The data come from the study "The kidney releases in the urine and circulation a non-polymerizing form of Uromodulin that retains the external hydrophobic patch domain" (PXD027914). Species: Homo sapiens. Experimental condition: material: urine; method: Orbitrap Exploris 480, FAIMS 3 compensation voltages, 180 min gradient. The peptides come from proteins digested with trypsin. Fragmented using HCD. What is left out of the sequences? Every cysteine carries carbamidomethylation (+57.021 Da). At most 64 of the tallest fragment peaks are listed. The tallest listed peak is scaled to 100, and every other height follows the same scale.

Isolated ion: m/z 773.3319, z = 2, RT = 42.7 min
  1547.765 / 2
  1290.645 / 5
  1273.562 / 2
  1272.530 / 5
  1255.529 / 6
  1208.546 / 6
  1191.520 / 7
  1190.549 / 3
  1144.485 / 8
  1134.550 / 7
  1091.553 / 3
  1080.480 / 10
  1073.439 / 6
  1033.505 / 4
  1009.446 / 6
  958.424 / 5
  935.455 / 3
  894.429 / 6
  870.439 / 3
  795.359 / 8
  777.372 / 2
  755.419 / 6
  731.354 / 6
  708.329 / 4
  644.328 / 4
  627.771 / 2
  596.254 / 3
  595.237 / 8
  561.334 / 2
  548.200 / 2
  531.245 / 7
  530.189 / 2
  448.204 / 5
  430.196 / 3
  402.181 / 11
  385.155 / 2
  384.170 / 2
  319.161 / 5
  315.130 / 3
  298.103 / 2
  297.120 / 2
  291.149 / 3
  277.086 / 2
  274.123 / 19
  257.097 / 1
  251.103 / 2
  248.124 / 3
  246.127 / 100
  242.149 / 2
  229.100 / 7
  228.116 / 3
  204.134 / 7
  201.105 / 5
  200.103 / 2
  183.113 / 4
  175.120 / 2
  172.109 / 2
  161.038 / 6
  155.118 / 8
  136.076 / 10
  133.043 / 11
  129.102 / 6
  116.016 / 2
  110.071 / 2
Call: CIQAN(deam)YSLM(ox)EN(deam)GK (very high)
Monoisotopic mass: 1544.6487 Da
Mass error: +0.4 ppm
Matched intensity: 72%
Taxon: Homo sapiens
Peaks accounted for: 129.102 y1-H2O, 133.043 a1, 136.076 Y immonium, 172.109 QA-CO internal, 200.103 QA internal, 204.134 y2, 242.149 IQ internal, 246.127 a2, 251.103 YS internal, 274.123 b2, 277.086 M(ox)E internal, 315.130 QAN(deam) internal, 319.161 y3, 384.170 b3-H2O, 385.155 b3-NH3, 402.181 b3, 430.196 y4-H2O, 448.204 y4, 531.245 y5-CH4SO, 595.237 y5, 627.771 y11-H2O 2+, 644.328 y6-CH4SO, 708.329 y6, 731.354 y7-CH4SO, 795.359 y7, 958.424 y8, 1009.446 y9-CH4SO, 1073.439 y9, 1080.480 y10-CH4SO, 1144.485 y10, 1208.546 y11-CH4SO, 1255.529 y11-NH3, 1272.530 y11